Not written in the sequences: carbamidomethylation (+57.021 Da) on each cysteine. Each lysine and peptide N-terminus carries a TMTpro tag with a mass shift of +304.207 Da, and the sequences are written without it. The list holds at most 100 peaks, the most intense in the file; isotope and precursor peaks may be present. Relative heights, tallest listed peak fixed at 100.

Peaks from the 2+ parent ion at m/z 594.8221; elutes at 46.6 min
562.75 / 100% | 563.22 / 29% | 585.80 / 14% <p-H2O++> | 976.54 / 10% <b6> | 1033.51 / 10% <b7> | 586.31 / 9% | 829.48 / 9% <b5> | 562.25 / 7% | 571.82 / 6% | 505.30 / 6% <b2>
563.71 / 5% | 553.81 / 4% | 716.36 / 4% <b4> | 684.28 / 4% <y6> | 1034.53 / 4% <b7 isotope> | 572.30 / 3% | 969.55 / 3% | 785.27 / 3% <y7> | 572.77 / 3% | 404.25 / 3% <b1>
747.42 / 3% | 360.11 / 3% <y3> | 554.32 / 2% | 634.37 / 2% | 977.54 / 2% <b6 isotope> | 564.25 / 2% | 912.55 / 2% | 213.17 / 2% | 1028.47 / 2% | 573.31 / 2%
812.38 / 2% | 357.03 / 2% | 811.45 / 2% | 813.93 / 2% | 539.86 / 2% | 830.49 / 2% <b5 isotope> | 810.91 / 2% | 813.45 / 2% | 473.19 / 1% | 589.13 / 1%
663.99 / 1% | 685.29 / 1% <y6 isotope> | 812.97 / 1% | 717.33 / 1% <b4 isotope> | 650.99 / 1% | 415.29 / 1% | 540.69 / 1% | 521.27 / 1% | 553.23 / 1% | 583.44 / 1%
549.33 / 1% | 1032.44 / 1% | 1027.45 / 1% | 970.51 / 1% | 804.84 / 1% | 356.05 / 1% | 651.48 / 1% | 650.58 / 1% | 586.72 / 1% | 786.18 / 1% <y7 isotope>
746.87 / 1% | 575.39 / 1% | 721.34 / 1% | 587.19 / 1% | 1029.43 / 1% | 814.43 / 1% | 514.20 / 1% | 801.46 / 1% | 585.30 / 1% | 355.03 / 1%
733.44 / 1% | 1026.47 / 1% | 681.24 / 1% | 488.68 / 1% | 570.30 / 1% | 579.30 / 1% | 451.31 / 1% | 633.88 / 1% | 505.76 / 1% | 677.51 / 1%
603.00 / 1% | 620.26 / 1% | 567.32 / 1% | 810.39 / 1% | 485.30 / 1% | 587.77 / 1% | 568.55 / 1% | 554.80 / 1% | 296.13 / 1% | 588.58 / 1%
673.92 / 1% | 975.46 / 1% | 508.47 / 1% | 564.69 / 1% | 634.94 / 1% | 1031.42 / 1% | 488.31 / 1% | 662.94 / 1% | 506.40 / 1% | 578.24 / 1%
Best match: VTPNLM[Oxidation]GH (99%)
Molecular formula: C45[13C]7H86N12[15N]2O15S; Precursor error: +0.3 ppm; Share of listed intensity explained: 23%; Backbone bonds with an ion: 6 of 7; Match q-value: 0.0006; From protein: Extracellular matrix protein 1 (ECM1, A0A5K1UPK1); Protein positions: 444-451; Taxon: Macaca mulatta; Precursor neutral mass: 1187.630 Da; Peptide ends: one end was not made by the enzyme; Stretches of unproven order: P3-N4

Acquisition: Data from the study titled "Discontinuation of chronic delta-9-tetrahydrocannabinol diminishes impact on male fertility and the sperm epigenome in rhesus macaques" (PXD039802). The material is from Macaca mulatta. The proteins had been digested by trypsin. Measurements were performed with Orbitrap Fusion as the instrument. Expect fragment mass errors of up to 0.5 m/z.